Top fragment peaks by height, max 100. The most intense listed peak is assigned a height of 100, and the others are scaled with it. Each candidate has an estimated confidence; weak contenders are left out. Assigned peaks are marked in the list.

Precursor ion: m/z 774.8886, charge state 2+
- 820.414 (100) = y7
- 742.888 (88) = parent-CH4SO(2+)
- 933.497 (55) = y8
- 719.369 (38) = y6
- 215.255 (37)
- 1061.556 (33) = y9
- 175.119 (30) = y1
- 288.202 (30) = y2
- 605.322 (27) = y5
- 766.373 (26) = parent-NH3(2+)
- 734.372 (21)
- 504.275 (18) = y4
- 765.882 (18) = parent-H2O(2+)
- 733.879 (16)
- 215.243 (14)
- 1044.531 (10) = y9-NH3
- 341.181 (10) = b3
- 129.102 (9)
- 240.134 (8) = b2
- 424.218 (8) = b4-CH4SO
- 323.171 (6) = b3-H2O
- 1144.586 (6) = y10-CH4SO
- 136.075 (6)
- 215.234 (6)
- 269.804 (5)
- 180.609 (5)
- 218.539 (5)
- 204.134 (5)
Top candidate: [Gln->pyro-Glu]-QKTM[Oxidation]QLTNTSELR
Assignment confidence: high
Chemical formula: C63H109N19O24S
Calculated mass: 1547.7614 Da
Mass error: +0.8 ppm
Explained intensity: 80%
Cleavages seen: 10 of 12
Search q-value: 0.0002
Residues the ladder does not order: Q1-K2, S10-E11

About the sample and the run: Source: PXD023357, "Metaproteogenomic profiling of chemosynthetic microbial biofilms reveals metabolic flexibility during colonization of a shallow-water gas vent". The sample: organism: microbial mat metagenome (Epsilon- and Gammaproteobacteria); material: filamentous microbial biofilm; setting: shallow-water marine gas vent, about 3 m depth; extract: total protein, Laemmli buffer and urea, in-gel trypsin digest; method: label-free nanoLC-MS/MS, C18, Q Exactive HF, data-dependent acquisition. The peptides result from digestion with trypsin.